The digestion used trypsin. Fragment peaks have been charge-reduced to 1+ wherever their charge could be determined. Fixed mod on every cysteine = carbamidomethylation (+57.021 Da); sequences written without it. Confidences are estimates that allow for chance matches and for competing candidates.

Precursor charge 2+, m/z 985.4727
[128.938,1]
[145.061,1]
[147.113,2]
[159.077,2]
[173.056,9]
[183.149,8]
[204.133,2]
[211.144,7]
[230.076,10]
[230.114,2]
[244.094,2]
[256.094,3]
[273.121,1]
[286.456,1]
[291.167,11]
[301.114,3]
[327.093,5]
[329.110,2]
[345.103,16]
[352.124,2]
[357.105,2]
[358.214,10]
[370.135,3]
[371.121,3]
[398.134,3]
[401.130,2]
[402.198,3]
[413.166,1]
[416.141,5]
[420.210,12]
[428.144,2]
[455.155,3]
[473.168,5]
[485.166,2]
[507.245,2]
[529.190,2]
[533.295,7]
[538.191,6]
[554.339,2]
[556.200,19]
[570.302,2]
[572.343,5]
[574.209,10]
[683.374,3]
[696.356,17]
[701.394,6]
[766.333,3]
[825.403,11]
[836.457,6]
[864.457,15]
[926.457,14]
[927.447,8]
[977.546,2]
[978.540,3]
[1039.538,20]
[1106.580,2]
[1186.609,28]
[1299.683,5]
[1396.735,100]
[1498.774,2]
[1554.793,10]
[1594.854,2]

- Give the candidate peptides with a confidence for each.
  DGGDAGTPLFLTEYIESGK
Match probability: 0.99

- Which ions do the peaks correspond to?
  1396.735: y12
1186.609: y10
1039.538: y9
556.200: b7-H2O
696.356: y6
345.103: b4
926.457: y8
420.210: y4
291.167: y3
825.403: y7
358.214: int(PLF)
230.076: b3
1554.793: y14
574.209: b7
173.056: b2
183.149: int(PL-CO)
533.295: y5
211.144: int(PL)
416.141: b5
473.168: b6
327.093: b4-H2O
572.343: int(PLFLT)
1299.683: y11
398.134: b5-H2O
402.198: y4-H2O
301.114: int(GGDA)
455.155: b6-H2O
766.333: b9-H2O
204.133: y2
507.245: int(LTEY)
230.114: int(AGT)
147.113: y1
159.077: int(GT)
244.094: int(GDA)
145.061: a2

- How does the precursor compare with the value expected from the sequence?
  Theory gives m/z 985.4731; the error is then -0.4 ppm.